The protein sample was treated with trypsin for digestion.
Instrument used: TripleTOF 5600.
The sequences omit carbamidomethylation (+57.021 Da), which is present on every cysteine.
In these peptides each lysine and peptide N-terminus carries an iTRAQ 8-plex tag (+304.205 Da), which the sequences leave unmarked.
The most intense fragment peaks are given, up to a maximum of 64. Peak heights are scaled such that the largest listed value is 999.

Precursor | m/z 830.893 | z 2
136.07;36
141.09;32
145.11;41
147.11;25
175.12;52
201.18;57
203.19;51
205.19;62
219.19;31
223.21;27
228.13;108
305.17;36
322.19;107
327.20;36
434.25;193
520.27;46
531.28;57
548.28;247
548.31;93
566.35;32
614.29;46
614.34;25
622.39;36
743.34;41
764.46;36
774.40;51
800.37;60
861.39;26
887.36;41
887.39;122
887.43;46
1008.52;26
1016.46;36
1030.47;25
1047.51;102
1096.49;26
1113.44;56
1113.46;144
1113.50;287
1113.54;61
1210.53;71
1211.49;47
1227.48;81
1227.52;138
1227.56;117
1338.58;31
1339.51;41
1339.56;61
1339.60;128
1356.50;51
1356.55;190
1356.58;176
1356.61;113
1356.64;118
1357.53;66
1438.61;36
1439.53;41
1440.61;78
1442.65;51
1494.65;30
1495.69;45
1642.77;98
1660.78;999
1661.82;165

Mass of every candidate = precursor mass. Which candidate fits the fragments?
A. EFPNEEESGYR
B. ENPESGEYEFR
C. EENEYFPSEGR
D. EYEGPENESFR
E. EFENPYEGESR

B, sequence ENPESGEYEFR.

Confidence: very high, 99%
Explained peaks: y1 175.12, y2 322.19, y4 614.29, y5 743.34, y6 800.37, y7 887.39, y8 1016.46, y9 1113.50, y10 1227.52, b1 434.25, b2 548.31, b4 774.40, b7 1047.51, b9 1339.60, y10-NH3 1210.53, b2-NH3 531.28, b7-NH3 1030.47, precursor 1660.78, imm Y 136.07